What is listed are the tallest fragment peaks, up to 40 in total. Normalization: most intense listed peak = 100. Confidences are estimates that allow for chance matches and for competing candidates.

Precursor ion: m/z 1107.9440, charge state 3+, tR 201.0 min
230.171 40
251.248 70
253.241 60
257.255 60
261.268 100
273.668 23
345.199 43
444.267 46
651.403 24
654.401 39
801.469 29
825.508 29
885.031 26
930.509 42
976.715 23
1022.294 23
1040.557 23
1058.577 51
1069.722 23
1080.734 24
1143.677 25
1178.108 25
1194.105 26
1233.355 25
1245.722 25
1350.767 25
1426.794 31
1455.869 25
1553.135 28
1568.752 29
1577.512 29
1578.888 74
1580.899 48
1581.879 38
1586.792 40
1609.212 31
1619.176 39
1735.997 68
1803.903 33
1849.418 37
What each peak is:
mz,ion
651.403,y3
1735.997,y10
345.199,b1
444.267,b2
654.401,b4
801.469,b5
930.509,b6
1058.577,b7
1586.792,b11
1040.557,b7-H2O
230.171,intact tag
Best match: [TMT6plex]-DVPIFEQINWDPPK[TMT6plex]EQLYQFK[TMT6plex]
ID confidence: 0.90
PTMs: a TMT 6/10/11-plex tag on the N-terminus, a TMT 6/10/11-plex tag on K14 and a TMT 6/10/11-plex tag on K21 | Calculated monoisotopic mass: 3320.8054 Da | Mass error: +1.4 ppm | Backbone bonds with an ion: 8 of 20 | Source protein: 1,4-alpha-glucan branching enzyme (MGAL_10B043786, A0A8B6GUQ8) | Residues: 143-163 | Neutral mass: 3320.810 Da | Residues the ladder does not order: P3-I4, I8-D11, P12-Y18, Q19-K21

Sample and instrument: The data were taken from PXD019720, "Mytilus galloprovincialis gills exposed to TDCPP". The analysed material came from Mytilus galloprovincialis. Conditions of this sample: run type: fraction series; material: gills; mixed conditions: control, solvent control (acetone) and TDCPP 10 µg/L at 7 and 28 days; extract: high pH reversed-phase peptide fraction; fraction: fraction 6. The proteins had been digested by trypsin. What were the spectra measured on? LTQ Orbitrap Elite.